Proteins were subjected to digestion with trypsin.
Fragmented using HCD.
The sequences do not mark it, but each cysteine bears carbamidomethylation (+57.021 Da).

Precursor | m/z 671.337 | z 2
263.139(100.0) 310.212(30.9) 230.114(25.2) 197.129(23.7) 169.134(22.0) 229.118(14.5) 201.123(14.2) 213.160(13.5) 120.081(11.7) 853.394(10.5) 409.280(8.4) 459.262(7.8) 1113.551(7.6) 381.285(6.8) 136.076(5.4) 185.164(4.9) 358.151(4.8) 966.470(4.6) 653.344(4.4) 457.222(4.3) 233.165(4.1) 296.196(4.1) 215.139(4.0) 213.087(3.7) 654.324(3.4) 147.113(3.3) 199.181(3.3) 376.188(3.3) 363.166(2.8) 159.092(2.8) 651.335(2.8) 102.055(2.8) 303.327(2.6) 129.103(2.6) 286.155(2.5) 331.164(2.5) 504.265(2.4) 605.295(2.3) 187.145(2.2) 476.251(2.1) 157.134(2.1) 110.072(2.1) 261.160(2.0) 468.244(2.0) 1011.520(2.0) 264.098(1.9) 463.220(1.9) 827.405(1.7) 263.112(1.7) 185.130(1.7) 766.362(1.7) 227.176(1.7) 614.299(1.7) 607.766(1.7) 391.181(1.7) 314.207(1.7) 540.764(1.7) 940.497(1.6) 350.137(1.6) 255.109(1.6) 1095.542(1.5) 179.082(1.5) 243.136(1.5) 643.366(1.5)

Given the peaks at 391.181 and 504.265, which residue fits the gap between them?
Delta = 113.084; match: leucine or isoleucine (L/I) (residue mass 113.084).

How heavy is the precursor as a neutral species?
The m/z less the proton mass (1.00728), all multiplied by 2, is 1340.659 Da.

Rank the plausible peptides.
VEFLSDFLEDK
Estimated probability: 0.90

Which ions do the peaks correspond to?
y1 +K (147.11) | y3 +ED (391.18) | y4 +L (504.27) | y5 +F (651.34) | y6 +D (766.36) | y7 +S (853.39) | y8 +L (966.47) | y9 +F (1113.55) | b2 +VE (229.12) | b3 +F (376.19) | y1-H2O (129.10) | y9-H2O (1095.54) | a2 (201.12) | immonium E (102.06) | immonium F (120.08)

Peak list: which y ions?
y1, y3, y4, y5, y6, y7, y8 and y9.

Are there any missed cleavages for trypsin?
The peptide contains none.

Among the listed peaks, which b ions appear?
b2 and b3.

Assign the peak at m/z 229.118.
The ion b2 accounts for m/z 229.118: the first 2 residues (VE), charge 1+.